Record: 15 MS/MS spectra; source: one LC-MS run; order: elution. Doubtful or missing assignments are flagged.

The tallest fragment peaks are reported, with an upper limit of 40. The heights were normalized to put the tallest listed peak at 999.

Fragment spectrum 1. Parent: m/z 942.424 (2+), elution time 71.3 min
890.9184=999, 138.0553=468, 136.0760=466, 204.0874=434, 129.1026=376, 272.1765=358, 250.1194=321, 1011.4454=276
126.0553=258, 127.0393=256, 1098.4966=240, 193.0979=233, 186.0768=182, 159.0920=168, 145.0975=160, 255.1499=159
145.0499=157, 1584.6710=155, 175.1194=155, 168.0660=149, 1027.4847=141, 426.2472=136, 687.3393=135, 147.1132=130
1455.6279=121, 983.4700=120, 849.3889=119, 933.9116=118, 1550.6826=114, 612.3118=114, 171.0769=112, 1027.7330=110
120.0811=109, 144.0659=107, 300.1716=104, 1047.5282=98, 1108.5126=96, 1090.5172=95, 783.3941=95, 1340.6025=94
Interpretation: WLEDNQDAESEEYKK
Confidence: 99%
Matched intensity: 32%
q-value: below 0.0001
Neutral mass: 1882.833 Da
Stretches of unproven order: N5-Q6, A8-E9, S10-K14
Peak identities:
136.0760  imm Y
129.1026  y1-H2O
272.1765  a2
1098.4966  y9
159.0920  imm W
1584.6710  y13
147.1132  y1
1455.6279  y12
983.4700  y8
849.3889  y14++
933.9116  parent-NH3++
300.1716  b2
783.3941  y6
1340.6025  y11

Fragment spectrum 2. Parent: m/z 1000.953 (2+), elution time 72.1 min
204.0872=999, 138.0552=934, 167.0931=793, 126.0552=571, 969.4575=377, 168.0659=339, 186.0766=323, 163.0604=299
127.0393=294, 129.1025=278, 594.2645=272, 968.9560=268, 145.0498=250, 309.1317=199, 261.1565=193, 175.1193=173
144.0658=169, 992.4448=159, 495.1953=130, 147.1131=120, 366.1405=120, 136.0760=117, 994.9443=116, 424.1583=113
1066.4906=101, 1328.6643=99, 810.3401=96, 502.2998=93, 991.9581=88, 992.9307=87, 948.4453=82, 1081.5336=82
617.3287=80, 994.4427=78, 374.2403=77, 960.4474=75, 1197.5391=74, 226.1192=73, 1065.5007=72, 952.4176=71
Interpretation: no peptide assigned
Neutral mass: 1999.891 Da

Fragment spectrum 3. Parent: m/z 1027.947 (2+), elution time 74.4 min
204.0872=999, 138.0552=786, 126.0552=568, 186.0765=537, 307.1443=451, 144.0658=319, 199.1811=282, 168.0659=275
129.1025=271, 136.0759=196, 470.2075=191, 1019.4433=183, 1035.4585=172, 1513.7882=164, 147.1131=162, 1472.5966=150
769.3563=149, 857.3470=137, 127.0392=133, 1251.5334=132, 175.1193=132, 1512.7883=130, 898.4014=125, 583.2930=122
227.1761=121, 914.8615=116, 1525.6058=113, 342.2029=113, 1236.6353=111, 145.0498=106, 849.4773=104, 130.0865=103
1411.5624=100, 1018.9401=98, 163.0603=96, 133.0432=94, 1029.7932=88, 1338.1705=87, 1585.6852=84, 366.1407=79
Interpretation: LLDSTNC(cam)SEHEGELYC(cam)K
Confidence: 99%
Matched intensity: 44%
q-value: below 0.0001
Protein's organism: Bombyx mori
Neutral mass: 2053.879 Da
Stretches of unproven order: S4-T5, S8-E9, G12-E13
Peak identities:
307.1443  y2
199.1811  a2
129.1025  y1-H2O
136.0759  imm Y
470.2075  y3
1019.4433  parent-H2O++ 13C
1035.4585  y8
147.1131  y1
1472.5966  b13
769.3563  y6
857.3470  y14++
1251.5334  y10
898.4014  y7
583.2930  y4
227.1761  b2
914.8615  y15++
1525.6058  y12
342.2029  b3
130.0865  y1-NH3
1411.5624  y11
1018.9401  parent-H2O++
133.0432  imm C(cam)
1585.6852  b14

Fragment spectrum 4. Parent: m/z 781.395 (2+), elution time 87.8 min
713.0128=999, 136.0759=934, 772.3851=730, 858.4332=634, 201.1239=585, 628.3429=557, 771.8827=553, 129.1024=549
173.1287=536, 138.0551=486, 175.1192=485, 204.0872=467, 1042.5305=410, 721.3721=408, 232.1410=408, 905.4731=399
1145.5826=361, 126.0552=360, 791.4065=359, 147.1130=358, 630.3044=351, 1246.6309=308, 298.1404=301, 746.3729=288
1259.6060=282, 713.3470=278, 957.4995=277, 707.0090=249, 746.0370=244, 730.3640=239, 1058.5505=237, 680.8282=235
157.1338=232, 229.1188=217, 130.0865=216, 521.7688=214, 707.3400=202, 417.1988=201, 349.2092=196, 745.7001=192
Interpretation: DSLTSTVHSAVDTTK
Confidence: 98%
Matched intensity: 31%
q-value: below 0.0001
Neutral mass: 1560.775 Da
Stretches of unproven order: D1-L3, S9-D12
Peak identities:
772.3851  parent-H2O++
858.4332  y8
129.1024  y1-H2O
721.3721  y7
1145.5826  y11
147.1130  y1
1246.6309  y12
298.1404  b3-H2O
957.4995  y9
1058.5505  y10
130.0865  y1-NH3
417.1988  b4
349.2092  y3

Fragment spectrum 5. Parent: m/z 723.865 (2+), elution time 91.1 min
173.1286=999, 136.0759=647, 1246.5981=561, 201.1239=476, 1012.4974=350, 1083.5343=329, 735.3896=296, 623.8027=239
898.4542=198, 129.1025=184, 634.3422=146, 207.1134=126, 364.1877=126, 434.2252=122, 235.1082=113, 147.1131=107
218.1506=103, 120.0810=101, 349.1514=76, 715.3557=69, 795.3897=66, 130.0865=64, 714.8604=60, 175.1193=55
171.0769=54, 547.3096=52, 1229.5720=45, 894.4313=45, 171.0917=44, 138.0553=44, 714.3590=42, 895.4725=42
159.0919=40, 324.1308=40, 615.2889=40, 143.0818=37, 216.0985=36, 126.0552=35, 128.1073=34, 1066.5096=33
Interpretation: TVYANYTSLSEAK
Confidence: 99%
Matched intensity: 89%
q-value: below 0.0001
Protein's organism: Bombyx mori
Neutral mass: 1445.715 Da
Stretches of unproven order: T1-V2, S10-E11
Peak identities:
173.1286  a2
136.0759  imm Y
1246.5981  y11
201.1239  b2
1012.4974  y9
1083.5343  y10
735.3896  y7
623.8027  y11++
898.4542  y8
129.1025  y1-H2O
634.3422  y6
207.1134  int YA-CO
364.1877  b3
434.2252  y4
235.1082  int YA
147.1131  y1
218.1506  y2
349.1514  int YAN
715.3557  parent-H2O++ 13C
130.0865  y1-NH3
714.8604  parent-H2O++
547.3096  y5
1229.5720  b11
615.2889  y11-NH3++
1066.5096  y10-NH3

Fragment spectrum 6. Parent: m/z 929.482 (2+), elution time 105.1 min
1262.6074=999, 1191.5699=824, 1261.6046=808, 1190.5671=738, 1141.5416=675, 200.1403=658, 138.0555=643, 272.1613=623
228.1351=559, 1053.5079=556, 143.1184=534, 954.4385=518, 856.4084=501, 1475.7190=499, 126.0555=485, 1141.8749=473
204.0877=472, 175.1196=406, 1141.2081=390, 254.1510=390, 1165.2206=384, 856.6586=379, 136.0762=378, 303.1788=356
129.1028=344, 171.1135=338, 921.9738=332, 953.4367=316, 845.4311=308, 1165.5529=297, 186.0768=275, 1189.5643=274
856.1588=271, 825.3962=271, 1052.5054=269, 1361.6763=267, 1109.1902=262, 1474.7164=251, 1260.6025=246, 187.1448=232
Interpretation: GITINVAHVEYQTEQR
Confidence: 99%
Matched intensity: 23%
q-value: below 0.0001
Protein's organism: Bombyx mori
Neutral mass: 1856.949 Da
Stretches of unproven order: G1-I2, I4-V6, E10-E14
Peak identities:
272.1613  b3
143.1184  a2
175.1196  y1
254.1510  b3-H2O
136.0762  imm Y
303.1788  y2
171.1135  b2
953.4367  y7
1189.5643  y9
1052.5054  y8
1260.6025  y10

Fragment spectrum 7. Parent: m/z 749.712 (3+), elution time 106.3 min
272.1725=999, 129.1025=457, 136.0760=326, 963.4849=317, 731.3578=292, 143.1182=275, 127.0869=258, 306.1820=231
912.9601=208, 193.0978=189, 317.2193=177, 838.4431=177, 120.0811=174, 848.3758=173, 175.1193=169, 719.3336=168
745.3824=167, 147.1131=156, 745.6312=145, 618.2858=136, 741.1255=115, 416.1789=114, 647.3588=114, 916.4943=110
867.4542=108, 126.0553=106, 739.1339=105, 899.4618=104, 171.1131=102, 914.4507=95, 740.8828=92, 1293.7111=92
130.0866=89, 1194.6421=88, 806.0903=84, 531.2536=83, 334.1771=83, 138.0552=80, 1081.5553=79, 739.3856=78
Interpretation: KLQGETNQKTSEELQAAEDK
Confidence: 60%
Runners-up: something unlisted (40%)
Neutral mass: 2246.114 Da
Peak identities:
129.1025  y1-H2O
147.1131  y1
899.4618  b8
130.0866  y1-NH3

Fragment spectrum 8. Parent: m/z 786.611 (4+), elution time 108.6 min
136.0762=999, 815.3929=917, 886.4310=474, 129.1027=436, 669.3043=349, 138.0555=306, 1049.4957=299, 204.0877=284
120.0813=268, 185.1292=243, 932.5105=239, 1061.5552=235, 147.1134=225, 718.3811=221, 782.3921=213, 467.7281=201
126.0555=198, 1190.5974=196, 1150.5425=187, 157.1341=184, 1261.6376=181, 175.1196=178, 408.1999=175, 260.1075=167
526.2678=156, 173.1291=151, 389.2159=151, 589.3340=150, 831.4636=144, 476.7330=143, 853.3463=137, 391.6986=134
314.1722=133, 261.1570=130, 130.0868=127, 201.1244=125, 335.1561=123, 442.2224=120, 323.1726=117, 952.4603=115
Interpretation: VC(cam)SPPQITSVSC(cam)EYEQQTYAPDDQVNK
Confidence: 90%
Matched intensity: 52%
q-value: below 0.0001
Protein's organism: Bombyx mori
Neutral mass: 3142.415 Da
Stretches of unproven order: V1-C2, S3-Q6, T8-Q17, P21-V25
Peak identities:
136.0762  imm Y
815.3929  y7
886.4310  y8
129.1027  y1-H2O
669.3043  b6
1049.4957  y9
147.1134  y1
782.3921  b7
1150.5425  y10
408.1999  y7++
260.1075  b2
261.1570  y2
130.0868  y1-NH3
323.1726  int PPQ
952.4603  b9-H2O

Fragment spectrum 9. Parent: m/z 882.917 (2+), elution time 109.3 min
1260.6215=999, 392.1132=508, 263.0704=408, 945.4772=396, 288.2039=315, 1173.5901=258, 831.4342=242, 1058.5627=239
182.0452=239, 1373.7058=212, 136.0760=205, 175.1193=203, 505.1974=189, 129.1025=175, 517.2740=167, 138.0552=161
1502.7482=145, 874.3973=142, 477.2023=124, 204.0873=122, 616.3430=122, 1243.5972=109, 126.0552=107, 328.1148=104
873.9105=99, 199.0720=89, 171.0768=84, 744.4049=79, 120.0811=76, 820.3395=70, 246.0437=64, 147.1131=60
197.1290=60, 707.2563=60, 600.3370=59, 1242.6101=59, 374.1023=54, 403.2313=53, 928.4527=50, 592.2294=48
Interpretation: DM(ox)EISDLNSQVNDLR
Confidence: 99%
Matched intensity: 80%
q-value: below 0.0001
Protein's organism: Bombyx mori
Neutral mass: 1763.819 Da
Stretches of unproven order: D1-M2
Peak identities:
1260.6215  y11
392.1132  b3
263.0704  b2
945.4772  y8
288.2039  y2
1173.5901  y10
831.4342  y7
1058.5627  y9
1373.7058  y12
175.1193  y1
505.1974  b4
517.2740  y4
1502.7482  y13
874.3973  parent-NH3++
477.2023  a4
616.3430  y5
1243.5972  y11-NH3
328.1148  b3-CH4SO
873.9105  parent-H2O++
199.0720  b2-CH4SO
744.4049  y6
820.3395  b7
707.2563  b6
1242.6101  y11-H2O
374.1023  b3-H2O
403.2313  y3
928.4527  y8-NH3
592.2294  b5

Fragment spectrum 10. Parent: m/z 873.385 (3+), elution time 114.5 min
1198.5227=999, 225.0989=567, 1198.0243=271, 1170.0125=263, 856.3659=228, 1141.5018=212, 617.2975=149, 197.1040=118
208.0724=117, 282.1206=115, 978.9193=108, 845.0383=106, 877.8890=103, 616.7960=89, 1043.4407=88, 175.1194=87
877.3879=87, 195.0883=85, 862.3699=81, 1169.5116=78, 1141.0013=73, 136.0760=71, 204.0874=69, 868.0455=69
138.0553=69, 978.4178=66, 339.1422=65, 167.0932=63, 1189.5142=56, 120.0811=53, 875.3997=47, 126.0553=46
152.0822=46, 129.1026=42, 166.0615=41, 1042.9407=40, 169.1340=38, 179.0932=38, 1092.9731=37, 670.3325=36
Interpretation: SHGGPVESDEEFDNRYEAYFNR
Confidence: 90%
Matched intensity: 24%
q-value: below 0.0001
Protein's organism: Bombyx mori
Neutral mass: 2617.133 Da
Stretches of unproven order: S1-H2, P5-D13, N14-E17, A18-N21
Peak identities:
225.0989  b2
197.1040  a2
282.1206  b3
616.7960  y9++
175.1194  y1
136.0760  imm Y
339.1422  b4
120.0811  imm F
670.3325  y5

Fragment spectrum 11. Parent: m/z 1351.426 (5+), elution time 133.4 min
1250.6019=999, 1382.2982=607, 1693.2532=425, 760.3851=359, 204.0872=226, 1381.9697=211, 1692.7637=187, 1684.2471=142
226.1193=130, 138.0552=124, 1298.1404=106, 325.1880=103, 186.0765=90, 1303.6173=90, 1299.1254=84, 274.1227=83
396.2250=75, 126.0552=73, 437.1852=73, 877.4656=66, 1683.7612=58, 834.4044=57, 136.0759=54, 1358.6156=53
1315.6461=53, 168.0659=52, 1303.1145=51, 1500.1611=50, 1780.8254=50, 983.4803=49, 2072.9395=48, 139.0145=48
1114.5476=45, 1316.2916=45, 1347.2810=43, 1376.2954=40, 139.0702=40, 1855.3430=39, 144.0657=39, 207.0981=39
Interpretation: none found
Neutral mass: 6752.094 Da

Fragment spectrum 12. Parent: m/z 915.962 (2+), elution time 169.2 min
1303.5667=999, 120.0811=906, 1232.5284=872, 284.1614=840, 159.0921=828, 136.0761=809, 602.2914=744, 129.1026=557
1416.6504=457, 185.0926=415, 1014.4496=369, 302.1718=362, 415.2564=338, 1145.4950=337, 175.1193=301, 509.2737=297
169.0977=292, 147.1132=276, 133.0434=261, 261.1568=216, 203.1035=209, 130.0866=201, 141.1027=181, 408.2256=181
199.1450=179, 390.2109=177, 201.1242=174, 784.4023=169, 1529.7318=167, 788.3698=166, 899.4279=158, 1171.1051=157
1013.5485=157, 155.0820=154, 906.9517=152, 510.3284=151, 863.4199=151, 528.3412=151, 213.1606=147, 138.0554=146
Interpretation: TTVLLASMDDFQTFNK
Confidence: 99%
Matched intensity: 66%
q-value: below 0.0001
Protein's organism: Bombyx mori
Neutral mass: 1829.909 Da
Stretches of unproven order: F11-Q12
Peak identities:
1303.5667  y11
120.0811  imm F
1232.5284  y10
284.1614  b3-H2O
129.1026  y1-H2O
1416.6504  y12
185.0926  b2-H2O
1014.4496  y8
302.1718  b3
415.2564  b4
1145.4950  y9
509.2737  y4
147.1132  y1
261.1568  y2
203.1035  b2
130.0866  y1-NH3
408.2256  y3
201.1242  int TV
784.4023  y6
1529.7318  y13
899.4279  y7
906.9517  parent-H2O++
510.3284  b5-H2O
528.3412  b5
213.1606  int VL

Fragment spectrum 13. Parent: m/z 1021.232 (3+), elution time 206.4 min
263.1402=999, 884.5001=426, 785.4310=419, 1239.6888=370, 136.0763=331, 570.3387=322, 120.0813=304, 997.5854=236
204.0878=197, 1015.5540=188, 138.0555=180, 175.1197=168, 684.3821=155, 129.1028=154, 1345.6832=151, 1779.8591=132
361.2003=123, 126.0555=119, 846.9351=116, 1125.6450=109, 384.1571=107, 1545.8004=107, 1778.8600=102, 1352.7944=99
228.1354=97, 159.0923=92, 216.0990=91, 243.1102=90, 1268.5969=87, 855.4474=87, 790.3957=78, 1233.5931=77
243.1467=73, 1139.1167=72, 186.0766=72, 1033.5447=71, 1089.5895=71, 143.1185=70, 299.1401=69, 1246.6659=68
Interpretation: QSLGPFFGHVGQNLNLINQLVTNPGQLR
Confidence: 90%
Matched intensity: 50%
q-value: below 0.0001
Neutral mass: 3060.674 Da
Stretches of unproven order: Q1-S2, L3-L16, P24-L27
Peak identities:
884.5001  y8
785.4310  y7
1239.6888  y11
570.3387  y5
120.0813  imm F
997.5854  y9
1015.5540  parent-NH3+++
175.1197  y1
684.3821  y6
846.9351  b16-NH3++
1125.6450  y10
228.1354  int NL
216.0990  b2
243.1102  int QN
855.4474  b16++
790.3957  b15-NH3++
1139.1167  b21++
1089.5895  b20++
1246.6659  b23++

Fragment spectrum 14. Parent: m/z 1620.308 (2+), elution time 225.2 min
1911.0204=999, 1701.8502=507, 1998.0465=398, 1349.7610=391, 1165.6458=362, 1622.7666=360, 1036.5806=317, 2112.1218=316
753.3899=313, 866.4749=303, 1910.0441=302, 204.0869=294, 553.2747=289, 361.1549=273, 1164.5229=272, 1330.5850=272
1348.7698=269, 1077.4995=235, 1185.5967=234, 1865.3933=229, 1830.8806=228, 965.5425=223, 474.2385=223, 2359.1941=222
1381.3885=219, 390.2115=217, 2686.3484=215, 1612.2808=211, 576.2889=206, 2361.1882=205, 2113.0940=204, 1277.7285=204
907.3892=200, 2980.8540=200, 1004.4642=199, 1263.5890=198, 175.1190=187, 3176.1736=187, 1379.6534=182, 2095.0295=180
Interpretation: MTQIMFETFNSPAMYVAIQAVLSLYASGR
Confidence: 90%
Matched intensity: 28%
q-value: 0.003
Protein's organism: Bombyx mori
Neutral mass: 3238.601 Da
Stretches of unproven order: M1-Q3, M5-S11, P12-V16, I18-Q19, S23-L24, A26-G28
Peak identities:
1036.5806  y10
753.3899  y7
866.4749  y8
553.2747  y5
361.1549  b3
1330.5850  b11
1348.7698  y13
965.5425  y9
474.2385  b4
390.2115  y4
1277.7285  y12
175.1190  y1

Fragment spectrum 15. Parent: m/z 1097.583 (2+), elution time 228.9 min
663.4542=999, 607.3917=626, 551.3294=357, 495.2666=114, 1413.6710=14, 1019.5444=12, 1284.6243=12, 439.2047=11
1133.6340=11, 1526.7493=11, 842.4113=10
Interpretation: ALLELQLEAEELYQTFQR
Confidence: 60%
Runners-up: something unlisted (40%)
Neutral mass: 2193.151 Da
Peak identities:
1413.6710  y11
1284.6243  y10
1526.7493  y12
842.4113  y6

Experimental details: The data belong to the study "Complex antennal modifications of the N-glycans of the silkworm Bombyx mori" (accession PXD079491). Species of origin: Bombyx mori. Sample conditions: extract: HILIC glycopeptide enrichment, trypsin in-solution digest. The digestion used trypsin. Which instrument and fragmentation? Q Exactive HF and HCD.